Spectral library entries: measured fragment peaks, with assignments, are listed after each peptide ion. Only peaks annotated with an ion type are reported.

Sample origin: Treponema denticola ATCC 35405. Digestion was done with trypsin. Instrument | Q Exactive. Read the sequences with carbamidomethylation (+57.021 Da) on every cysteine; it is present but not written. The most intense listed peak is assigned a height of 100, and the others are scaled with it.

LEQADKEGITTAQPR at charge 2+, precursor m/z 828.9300
158.092;2.7% y1-NH3
172.108;5.4% QA-CO internal
175.119;10.2% y1
200.103;11.2% QA internal
215.139;25.2% a2
226.118;10.4% QP internal
240.098;13.4% EQ-H2O internal
240.134;3.1% KE-H2O internal
243.134;26.2% b2
244.129;10.2% DK internal
255.145;19.0% y2-NH3
258.108;8.8% EQ internal
258.144;2.2% KE internal
272.172;25.6% y2
297.155;4.0% AQP internal
311.135;6.7% EQA-H2O internal
315.129;14.6% QAD internal
315.167;3.7% ADK internal
329.144;3.7% EQA internal
353.181;2.3% b3-H2O
371.192;26.6% b3
400.229;8.8% y3
442.230;6.3% b4
443.225;2.9% QADK internal
471.267;10.9% y4
540.236;2.0% b5-NH3
550.808;11.1% y10²⁺
557.254;6.0% b5
572.320;15.4% y5
608.321;4.4% y11²⁺
643.837;4.3% y12²⁺
667.340;2.0% b6-H2O
673.363;54.2% y6
685.352;2.1% b6
698.862;18.8% y13-H2O²⁺
707.868;8.2% y13²⁺
763.382;5.6% y14-H2O²⁺
772.385;7.2% y14²⁺
786.450;12.0% y7
796.381;8.4% b7-H2O
814.393;9.1% b7
819.927;3.2% p-H2O²⁺
825.451;2.2% y8-H2O
843.468;100.0% y8
871.420;4.5% b8
954.500;9.9% y9-H2O
972.511;81.2% y9
1100.605;41.7% y10
1215.633;40.6% y11
1268.660;2.0% y12-H2O
1269.651;2.8% y12-NH3
1286.670;34.0% y12
1396.709;2.0% y13-H2O
1397.702;3.2% y13-NH3
1414.735;7.7% y13
Confidence in the match: 99%